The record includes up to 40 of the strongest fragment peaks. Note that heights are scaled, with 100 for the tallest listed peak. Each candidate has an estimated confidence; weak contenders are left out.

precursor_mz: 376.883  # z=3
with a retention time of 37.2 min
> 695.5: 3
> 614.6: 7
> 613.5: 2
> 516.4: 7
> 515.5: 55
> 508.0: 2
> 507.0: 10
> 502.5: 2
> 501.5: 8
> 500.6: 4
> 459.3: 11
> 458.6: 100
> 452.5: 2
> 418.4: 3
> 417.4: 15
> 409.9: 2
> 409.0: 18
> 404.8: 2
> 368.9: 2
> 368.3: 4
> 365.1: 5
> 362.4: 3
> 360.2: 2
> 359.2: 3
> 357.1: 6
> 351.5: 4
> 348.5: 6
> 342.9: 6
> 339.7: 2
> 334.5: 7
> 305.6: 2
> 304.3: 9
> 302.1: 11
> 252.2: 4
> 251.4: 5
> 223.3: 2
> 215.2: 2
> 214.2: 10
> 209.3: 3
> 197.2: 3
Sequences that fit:
* VNVDK(+57.02)VLER (60%)
* VNVD(+57.02)KVLER (25%)
Precursor neutral mass: 1127.627 Da
Ions assigned (best match):
| m/z | ion |
|---|---|
| 304.3 | y_2+ +ER |
| 417.4 | y_3+ +L |
| 351.5 | y_5++ +K(+57.02)V |
| 409.0 | y_6++ +D |
| 458.6 | y_7++ +V |
| 515.5 | y_8++ +N |
| 214.2 | b_2+ +VN |
| 613.5 | b_5+ +VDK(+57.02) |
| 197.2 | b_2-NH3+ |
| 418.4 | y_3+ 13C |

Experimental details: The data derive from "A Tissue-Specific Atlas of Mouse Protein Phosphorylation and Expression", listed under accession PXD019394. The sample was prepared from Mus musculus. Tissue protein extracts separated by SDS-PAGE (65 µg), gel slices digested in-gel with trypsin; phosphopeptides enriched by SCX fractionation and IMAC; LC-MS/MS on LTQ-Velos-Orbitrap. Conditions of this sample: run type: fraction series; material: brain; extract: whole proteome, in-gel tryptic digest; fraction: 12. Protein digestion was performed with trypsin. Ions fragmented via CID. Fragment masses are of low resolution, good to about 0.5 m/z.